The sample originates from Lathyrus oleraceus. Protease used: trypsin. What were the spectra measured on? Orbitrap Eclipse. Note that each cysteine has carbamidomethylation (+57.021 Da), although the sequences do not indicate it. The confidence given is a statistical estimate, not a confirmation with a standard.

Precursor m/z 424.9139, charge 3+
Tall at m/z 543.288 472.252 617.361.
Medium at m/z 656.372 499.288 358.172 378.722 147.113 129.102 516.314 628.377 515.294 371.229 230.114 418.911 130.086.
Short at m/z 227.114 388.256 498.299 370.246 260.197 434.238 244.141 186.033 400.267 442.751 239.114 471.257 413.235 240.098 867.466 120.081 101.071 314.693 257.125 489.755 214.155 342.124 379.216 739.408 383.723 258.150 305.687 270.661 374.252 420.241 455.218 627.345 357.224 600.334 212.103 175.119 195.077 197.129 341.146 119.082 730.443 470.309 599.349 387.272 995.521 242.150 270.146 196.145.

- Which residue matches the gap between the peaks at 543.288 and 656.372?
  Observed difference: 113.084. Matching residue: leucine or isoleucine (L/I). Residue mass: 113.084.

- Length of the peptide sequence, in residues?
  It has 11 residues.

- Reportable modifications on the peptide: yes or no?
  The answer is no.

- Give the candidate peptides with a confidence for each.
    SRIDALTQQIK	almost certain

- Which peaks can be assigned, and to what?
    147.113 y_1
  260.197 y_2
  388.256 y_3
  516.314 y_4
  617.361 y_5
  730.443 y_6
  244.141 b_2
  357.224 b_3
  472.252 b_4
  543.288 b_5
  656.372 b_6
  379.216 b_7++
  129.102 y_1-H2O
  130.086 y_1-NH3
  370.246 y_3-H2O
  371.229 y_3-NH3
  499.288 y_4-NH3
  599.349 y_5-H2O
  600.334 y_5-NH3
  227.114 b_2-NH3
  739.408 b_7-H2O
  867.466 b_8-H2O
  434.238 b_8-H2O++
  995.521 b_9-H2O
  515.294 a_5
  628.377 a_6
  418.911 precursor-H2O+++
  212.103 internal-TQ-H2O
  214.155 internal-QI-CO
  230.114 internal-TQ
  242.150 internal-QI
  257.125 internal-QQ
  358.172 internal-TQQ
  471.257 internal-LTQQ
  101.071 immonium Q

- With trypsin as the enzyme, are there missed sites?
  1 missed, following R2.

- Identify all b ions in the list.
  b2, b3, b4, b5, b6 and b7.

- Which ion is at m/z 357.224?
  m/z 357.224 is b_3: the first 3 residues (SRI), charge 1+.

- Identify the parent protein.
  Acetyl-coenzyme A carboxylase carboxyl transferase subunit alpha, chloroplastic (ACCA, Q41008, Pisum sativum), residues 822 to 832 (not unique: other genes encoding it, 1).